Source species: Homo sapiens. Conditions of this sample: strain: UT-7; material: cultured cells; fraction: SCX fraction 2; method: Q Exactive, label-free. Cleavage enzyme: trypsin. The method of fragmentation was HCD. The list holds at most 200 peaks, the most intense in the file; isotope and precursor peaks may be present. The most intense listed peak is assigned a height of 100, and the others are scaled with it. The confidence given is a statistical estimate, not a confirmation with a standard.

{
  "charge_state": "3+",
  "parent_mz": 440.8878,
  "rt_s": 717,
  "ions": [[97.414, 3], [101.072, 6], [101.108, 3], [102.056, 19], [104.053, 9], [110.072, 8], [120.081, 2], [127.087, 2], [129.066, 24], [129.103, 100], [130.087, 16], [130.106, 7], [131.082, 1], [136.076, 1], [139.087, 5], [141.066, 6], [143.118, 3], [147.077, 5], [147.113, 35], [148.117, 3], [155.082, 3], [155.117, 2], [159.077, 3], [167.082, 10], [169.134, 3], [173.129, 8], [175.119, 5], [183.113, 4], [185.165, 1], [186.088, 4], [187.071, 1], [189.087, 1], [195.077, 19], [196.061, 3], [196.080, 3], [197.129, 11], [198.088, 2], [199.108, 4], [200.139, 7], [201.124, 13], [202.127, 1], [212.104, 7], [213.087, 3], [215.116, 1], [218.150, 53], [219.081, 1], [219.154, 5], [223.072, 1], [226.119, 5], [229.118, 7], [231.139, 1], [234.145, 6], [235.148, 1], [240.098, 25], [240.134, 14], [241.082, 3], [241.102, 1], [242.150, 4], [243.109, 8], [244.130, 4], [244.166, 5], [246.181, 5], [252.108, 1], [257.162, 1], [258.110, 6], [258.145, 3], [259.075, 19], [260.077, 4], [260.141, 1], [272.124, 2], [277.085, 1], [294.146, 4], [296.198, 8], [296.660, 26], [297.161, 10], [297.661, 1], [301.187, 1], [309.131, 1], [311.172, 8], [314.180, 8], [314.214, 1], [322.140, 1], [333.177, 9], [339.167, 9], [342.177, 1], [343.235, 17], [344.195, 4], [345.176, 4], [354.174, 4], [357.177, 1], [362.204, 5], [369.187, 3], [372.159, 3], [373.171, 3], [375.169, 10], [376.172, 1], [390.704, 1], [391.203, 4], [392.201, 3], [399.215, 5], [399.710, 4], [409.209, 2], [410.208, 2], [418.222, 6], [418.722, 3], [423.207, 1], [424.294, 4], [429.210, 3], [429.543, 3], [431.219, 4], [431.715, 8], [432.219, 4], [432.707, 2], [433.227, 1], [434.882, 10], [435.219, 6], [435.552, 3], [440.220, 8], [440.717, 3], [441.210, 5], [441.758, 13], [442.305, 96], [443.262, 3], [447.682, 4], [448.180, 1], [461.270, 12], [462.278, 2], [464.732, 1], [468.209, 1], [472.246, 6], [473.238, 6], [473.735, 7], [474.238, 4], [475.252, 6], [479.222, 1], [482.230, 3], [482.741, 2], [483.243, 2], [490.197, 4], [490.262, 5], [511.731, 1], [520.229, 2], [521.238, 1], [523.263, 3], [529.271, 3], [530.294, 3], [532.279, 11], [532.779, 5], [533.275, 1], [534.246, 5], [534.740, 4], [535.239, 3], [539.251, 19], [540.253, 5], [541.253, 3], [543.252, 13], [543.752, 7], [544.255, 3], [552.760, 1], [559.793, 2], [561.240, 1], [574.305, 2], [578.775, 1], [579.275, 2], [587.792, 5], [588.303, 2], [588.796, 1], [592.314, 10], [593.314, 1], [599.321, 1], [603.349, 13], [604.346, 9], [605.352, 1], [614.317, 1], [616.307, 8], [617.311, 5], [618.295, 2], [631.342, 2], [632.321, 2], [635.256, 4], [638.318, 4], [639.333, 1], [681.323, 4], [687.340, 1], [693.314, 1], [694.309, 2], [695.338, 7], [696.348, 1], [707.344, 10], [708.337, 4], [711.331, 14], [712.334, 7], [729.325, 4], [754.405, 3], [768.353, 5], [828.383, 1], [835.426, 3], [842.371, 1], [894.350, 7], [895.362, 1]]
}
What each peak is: y1-H2O+ (129.103), y2+ (218.150), y1+ (147.113), y5++ (296.660), b2-H2O+ (240.098), a1+ (102.056), y1-NH3+ (130.087), b6-H2O+ (711.331), y2-NH3+ (201.124), b9-H2O++ (543.252), y4+ (461.270), y9++ (532.279), y6+ (707.344), precursor-H2O+++ (434.882), y5++ M+1 (297.161), internal KN[Deamidated]M (375.169), y5+ (592.314), b3-H2O+ (339.167), M immonium (104.053), y3+ (333.177), y2-H2O+ (200.139), b9-H2O++ M+1 (543.752), y8-H2O++ (473.735), b6-H2O+ M+1 (712.334), y1-H2O+ M+1 (130.106), precursor-H2O+++ M+1 (435.219), Q immonium (101.072), b2+ (258.110), y7++ (418.222), y2+ M+1 (219.154), y10-NH3++ (587.792), y9++ M+1 (532.779), y6++ (354.174), internal N[Deamidated]MKD (490.197), y8-H2O++ M+1 (474.238), b9-H2O++ M+2 (544.255), y7+ (835.426), internal EKN[Deamidated] (373.171), y4-H2O+ (443.262), y1+ M+1 (148.117), precursor-H2O+++ M+2 (435.552), y7++ M+1 (418.722), b2-NH3+ (241.082), K immonium (101.108), y5-H2O+ (574.305), y8++ M+1 (483.243), y8++ (482.741), y5++ M+2 (297.661), b4-H2O+ (468.209), b2-H2O+ M+1 (241.102), y5+ M+1 (593.314), b5+ (614.317), b7-H2O+ (842.371), b3+ (357.177), y2-NH3+ M+1 (202.127), y4++ (231.139), b10-H2O++ (578.775), internal KN[Deamidated]M M+1 (376.172)
First choice: EQVEKN[Deamidated]MKDAK (99%)
Error: +1.9 ppm
Intensity explained: 44%
Stretches of unproven order: E1-Q2